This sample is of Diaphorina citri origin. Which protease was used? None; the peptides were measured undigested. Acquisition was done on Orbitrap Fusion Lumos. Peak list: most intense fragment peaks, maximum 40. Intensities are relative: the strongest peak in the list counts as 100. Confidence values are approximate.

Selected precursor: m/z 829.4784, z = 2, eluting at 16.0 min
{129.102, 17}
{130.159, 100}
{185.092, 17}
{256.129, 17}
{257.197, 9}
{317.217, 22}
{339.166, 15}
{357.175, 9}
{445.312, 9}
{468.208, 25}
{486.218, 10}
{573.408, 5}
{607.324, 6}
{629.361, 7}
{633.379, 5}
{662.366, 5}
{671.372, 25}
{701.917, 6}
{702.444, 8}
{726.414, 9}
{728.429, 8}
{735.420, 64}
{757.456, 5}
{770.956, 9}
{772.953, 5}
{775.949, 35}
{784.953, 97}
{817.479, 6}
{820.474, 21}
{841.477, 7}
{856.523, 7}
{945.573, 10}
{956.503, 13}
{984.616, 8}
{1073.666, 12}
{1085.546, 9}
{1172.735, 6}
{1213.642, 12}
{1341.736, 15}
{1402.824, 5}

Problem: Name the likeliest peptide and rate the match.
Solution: (+42.01)-AAATEVKKDEKKKVA (0.99)

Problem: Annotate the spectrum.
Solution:
- 317.217: y3
- 445.312: y4
- 573.408: y5
- 702.444: y6
- 817.479: y7
- 945.573: y8
- 1073.666: y9
- 1172.735: y10
- 1402.824: y12
- 701.917: y12++
- 772.953: y14++
- 185.092: b2
- 256.129: b3
- 357.175: b4
- 486.218: b5
- 841.477: b8
- 956.503: b9
- 1085.546: b10
- 1213.642: b11
- 607.324: b11++
- 1341.736: b12
- 671.372: b12++
- 735.420: b13++
- 784.953: b14++
- 728.429: y13-H2O++
- 339.166: b4-H2O
- 468.208: b5-H2O
- 662.366: b12-H2O++
- 726.414: b13-H2O++
- 775.949: b14-H2O++
- 820.474: parent-H2O++
- 257.197: internal KK

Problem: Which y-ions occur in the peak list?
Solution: y3, y4, y5, y6, y7, y8, y9, y10, y12 and y14.